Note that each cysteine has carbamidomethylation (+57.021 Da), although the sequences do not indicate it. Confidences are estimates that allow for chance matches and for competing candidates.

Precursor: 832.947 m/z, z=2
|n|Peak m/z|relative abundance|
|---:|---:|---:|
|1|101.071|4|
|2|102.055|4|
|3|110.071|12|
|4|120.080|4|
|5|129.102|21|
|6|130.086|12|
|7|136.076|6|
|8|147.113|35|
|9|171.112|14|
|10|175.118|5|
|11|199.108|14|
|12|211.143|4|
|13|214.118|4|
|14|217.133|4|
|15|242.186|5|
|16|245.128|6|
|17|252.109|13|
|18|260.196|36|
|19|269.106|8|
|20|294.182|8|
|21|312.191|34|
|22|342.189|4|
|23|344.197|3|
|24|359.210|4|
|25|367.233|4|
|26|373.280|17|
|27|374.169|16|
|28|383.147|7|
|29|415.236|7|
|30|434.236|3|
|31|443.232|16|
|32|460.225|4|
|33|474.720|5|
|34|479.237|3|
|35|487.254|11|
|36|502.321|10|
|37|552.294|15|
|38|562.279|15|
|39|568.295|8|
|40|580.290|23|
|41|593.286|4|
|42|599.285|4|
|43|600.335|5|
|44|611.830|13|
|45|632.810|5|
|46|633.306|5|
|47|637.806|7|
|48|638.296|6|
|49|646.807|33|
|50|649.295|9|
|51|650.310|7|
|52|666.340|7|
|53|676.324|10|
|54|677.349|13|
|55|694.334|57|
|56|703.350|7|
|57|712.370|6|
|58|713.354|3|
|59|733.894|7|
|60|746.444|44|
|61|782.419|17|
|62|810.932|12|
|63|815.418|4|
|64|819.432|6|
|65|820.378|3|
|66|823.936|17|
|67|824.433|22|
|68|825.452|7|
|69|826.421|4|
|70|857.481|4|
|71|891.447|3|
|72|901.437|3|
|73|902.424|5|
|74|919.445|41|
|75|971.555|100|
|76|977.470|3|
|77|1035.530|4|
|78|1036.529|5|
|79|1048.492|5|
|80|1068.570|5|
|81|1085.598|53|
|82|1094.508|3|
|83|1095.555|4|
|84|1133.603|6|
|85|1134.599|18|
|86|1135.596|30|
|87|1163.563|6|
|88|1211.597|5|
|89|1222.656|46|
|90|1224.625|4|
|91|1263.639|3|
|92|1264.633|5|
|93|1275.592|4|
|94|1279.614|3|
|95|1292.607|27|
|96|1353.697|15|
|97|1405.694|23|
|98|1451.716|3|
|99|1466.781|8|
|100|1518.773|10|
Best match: TPLMHNPQPFEILK
P(correct): 99%
Lower-ranked matches: nothing close
Mods: none
Explained intensity: 82%
Cleavages seen: 11 of 13
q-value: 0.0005
Order not shown by the fragments: P7-Q8, P9-F10
Fragment matches: 101.071 (Imm-Q); 102.055 (Imm-E); 110.071 (Imm-H); 120.080 (Imm-F); 129.102 (y1-H2O); 130.086 (y1-NH3); 147.113 (y1); 171.112 (a2); 199.108 (b2); 211.143 (internal PL); 217.133 (internal PF-CO); 242.186 (y2-H2O); 245.128 (internal PF); 252.109 (internal HN); 260.196 (y2); 269.106 (internal MH); 294.182 (b3-H2O); 312.191 (b3); 373.280 (y3); 374.169 (internal PFE); 383.147 (internal MHN); 415.236 (a4); 443.232 (b4); 460.225 (b8^2); 487.254 (internal PFEI); 502.321 (y4); 552.294 (a5); 562.279 (b5-H2O); 580.290 (b5); 593.286 (internal PLMHN); 599.285 (internal PQPFE); 600.335 (internal PFEIL); 611.830 (y10^2); 637.806 (b11-H2O^2); 638.296 (b11-NH3^2); 646.807 (b11^2); 666.340 (a6); 676.324 (b6-H2O); 677.349 (y11^2); 694.334 (b6); 703.350 (b12^2); 712.370 (internal PQPFEI); 733.894 (y12^2); 746.444 (y6); 782.419 (y13^2); 823.936 (p-H2O^2); 824.433 (p-NH3^2); 857.481 (y7-NH3); 891.447 (a8); 901.437 (b8-H2O); 902.424 (b8-NH3); 919.445 (b8); 971.555 (y8); 1068.570 (y9-NH3); 1085.598 (y9); 1163.563 (b10); 1222.656 (y10); 1275.592 (b11-NH3); 1292.607 (b11); 1353.697 (y11); 1405.694 (b12); 1466.781 (y12); 1518.773 (b13)

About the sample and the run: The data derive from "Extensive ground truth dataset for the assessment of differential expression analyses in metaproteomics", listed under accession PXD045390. Proteins were subjected to digestion with trypsin. Instrument: Orbitrap Exploris 480 (fragmentation by HCD).